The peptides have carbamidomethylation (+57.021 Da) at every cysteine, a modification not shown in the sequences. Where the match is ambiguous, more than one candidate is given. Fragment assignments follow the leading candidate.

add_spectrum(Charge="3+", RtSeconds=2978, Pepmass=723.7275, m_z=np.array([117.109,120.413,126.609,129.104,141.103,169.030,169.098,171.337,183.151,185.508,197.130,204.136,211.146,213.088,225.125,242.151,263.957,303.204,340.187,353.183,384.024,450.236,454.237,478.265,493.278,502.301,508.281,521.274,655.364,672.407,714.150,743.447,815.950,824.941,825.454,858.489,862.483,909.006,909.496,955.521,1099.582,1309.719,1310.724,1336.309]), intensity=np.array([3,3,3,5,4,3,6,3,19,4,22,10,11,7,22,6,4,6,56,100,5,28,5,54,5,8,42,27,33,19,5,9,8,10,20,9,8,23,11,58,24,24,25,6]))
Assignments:
ion	m/z
y2 +GK	204.136
y3 +V	303.204
y6 +GAA	502.301
y8 +GL	672.407
y9 +A	743.447
y11 +PD	955.521
y11++	478.265
y13 +GS	1099.582
y15 +PL	1309.719
y15++	655.364
y20++	909.006
b2 +(-17.03)-QL	225.125
b3 +Q	353.183
b4 +P	450.236
b5 +A	521.274
y1-H2O	129.104
y18-H2O++	815.950
a2	197.130
a5	493.278
int PA-CO	141.103
int PA	169.098
int PL-CO	183.151
int PL	211.146
int PD	213.088
int LQ	242.151
int PLE	340.187
int PAPLE	508.281
y15 13C	1310.724
Likeliest peptide: (-17.03)-QLQPAPLEPLGSPDAGLGAAVGK (0.99)
Mods: cyclisation to pyroglutamate on the N-terminus; Precursor error: +6.0 ppm; Bonds covered: 12 of 22; Protein: Sorting nexin-4 (SNX4, O95219); Protein positions: 11-33; Protein's organism: Homo sapiens

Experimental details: Species of origin: Homo sapiens. Proteolysis: trypsin. Fragmentation by HCD.